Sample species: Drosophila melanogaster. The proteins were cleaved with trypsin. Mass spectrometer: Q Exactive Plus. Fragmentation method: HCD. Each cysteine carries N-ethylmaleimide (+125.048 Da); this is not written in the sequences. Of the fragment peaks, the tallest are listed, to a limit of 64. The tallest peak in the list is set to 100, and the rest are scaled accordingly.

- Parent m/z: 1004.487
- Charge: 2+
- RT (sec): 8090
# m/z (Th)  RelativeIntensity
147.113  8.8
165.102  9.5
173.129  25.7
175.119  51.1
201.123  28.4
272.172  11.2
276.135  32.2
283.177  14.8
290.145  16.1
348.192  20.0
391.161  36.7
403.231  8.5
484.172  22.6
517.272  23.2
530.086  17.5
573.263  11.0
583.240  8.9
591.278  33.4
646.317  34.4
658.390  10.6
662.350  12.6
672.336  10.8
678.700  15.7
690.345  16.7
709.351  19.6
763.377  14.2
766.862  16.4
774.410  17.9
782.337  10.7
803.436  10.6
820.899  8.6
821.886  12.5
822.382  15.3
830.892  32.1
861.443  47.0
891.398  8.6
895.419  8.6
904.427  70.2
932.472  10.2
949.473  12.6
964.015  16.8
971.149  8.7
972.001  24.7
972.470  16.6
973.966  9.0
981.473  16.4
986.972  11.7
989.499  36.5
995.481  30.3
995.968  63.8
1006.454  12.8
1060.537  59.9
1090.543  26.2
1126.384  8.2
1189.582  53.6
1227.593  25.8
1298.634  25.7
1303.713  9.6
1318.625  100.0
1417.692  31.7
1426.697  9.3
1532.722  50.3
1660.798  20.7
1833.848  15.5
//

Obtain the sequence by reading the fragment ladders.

The 2+ precursor at m/z 1004.487 corresponds to a neutral mass of 2006.959 Da.

y fragments, read from the C-terminus, starting with one water and one proton (19.018):
y1 175.119: +156.101 = R
y2 290.145: +115.026 = D
y3 403.231: +113.086 = L/I
y4 517.272: +114.041 = N
y5 646.317: +129.045 = E
y6 774.410: +128.093 = K
y7 861.443: +87.033 = S
y8 989.499: +128.056 = Q
y9 1060.537: +71.038 = A
y10 1189.582: +129.045 = E
y11 1318.625: +129.043 = E
y12 1417.692: +99.067 = V
y13 1532.722: +115.030 = D
From the final y ion to the whole peptide (MH+): 475.24 = an open gap

b ladder (N-terminus first), start = proton (1.007):
b2 201.123: +200.116 = a gap that could be L/I + S, or T + V
b3 348.192: +147.069 = F
b5 591.278: +243.086 = a gap that could be D + Q, or E + N, or G + W
b6 690.345: +99.067 = V
b(n) 1833.848: +1143.503 = an open gap
Subtract the last b ion from the whole peptide (MH+, less water): 156.11 = R

Between the cleavages of b 348.192 and y 1532.722, by the precursor mass: 128.06 = Q

Together the steps give (200.116 Da)FQDVEEAQSKENLDR, with each open stretch written as its mass. Each L may be isoleucine.

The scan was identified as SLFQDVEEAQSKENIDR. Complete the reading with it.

SL accounts for the 200.116 gap (calc. 200.116).
Calculated mass 2006.955 Da; observed 2006.959 Da.

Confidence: almost certain, 99%
Annotation: 173.129 a2; 175.119 y1; 201.123 b2; 276.135 FQ internal; 290.145 y2; 348.192 b3; 391.161 FQD internal; 403.231 y3; 517.272 y4; 573.263 b5-H2O; 591.278 b5; 646.317 y5; 662.350 a6; 672.336 b6-H2O; 690.345 b6; 709.351 y12++; 766.862 y13++; 774.410 y6; 821.886 y14-H2O++; 822.382 y14-NH3++; 830.892 y14++; 861.443 y7; 895.419 y15-H2O++; 904.427 y15++; 972.470 y8-NH3; 989.499 y8; 995.481 p-H2O++; 995.968 p-NH3++; 1060.537 y9; 1189.582 y10; 1318.625 y11; 1417.692 y12; 1532.722 y13; 1833.848 b16